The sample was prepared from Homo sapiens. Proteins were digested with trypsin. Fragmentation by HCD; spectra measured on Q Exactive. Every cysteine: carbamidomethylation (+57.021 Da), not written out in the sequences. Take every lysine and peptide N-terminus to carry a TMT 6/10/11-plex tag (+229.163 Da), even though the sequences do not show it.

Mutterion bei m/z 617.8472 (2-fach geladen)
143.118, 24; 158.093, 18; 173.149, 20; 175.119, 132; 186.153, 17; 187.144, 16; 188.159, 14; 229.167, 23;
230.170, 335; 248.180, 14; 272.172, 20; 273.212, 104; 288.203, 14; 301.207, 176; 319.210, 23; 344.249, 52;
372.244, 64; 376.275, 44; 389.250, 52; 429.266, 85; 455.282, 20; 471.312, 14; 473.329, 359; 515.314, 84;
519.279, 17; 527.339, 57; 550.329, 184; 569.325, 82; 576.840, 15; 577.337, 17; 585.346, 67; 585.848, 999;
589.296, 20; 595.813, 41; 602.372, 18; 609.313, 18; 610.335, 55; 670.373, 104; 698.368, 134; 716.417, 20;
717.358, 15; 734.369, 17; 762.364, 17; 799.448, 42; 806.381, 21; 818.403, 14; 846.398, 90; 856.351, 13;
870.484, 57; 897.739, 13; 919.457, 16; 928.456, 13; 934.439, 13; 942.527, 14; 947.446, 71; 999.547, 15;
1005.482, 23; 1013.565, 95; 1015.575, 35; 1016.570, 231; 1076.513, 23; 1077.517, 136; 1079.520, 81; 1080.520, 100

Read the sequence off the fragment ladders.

With m/z 617.8472 and charge 2+, the precursor has a neutral mass of 1233.680 Da.

We read the y series from the C-terminus, starting from water plus a proton (19.018):
y1 376.275: +357.257 = K(+229.16)
y2 473.329: +97.054 = P
y3 602.372: +129.043 = E
y4 716.417: +114.045 = N
Delta mass, final y ion to intact peptide (MH+): 518.27 = a gap that this step does not resolve

b series | from N-terminus | start H+ (1.007):
b1 301.207: +300.200 = A with the terminal +229.16
b2 372.244: +71.037 = A
b3 519.279: +147.035 = M(+15.99)
b5 762.364: +243.085 = a gap consistent with D + Q, or E + N, or G + W
From the last b ion up to MH+ less water: 454.31 = a gap consistent with K(+229.16) + P

The matched peptide reads AAM[Oxidation]NEPK and has a calculated mass of 1233.679 Da.

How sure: near certain
Peak annotations:
230.170 whole tag
273.212 a1
301.207 b1
344.249 a2
372.244 b2
376.275 y1
455.282 b3-CH4SO
473.329 y2
519.279 b3
569.325 b4-CH4SO
585.346 y3-NH3
585.848 precursor-CH4SO^2
602.372 y3
698.368 b5-CH4SO
716.417 y4
734.369 a5
762.364 b5
799.448 y5-CH4SO
870.484 y6-CH4SO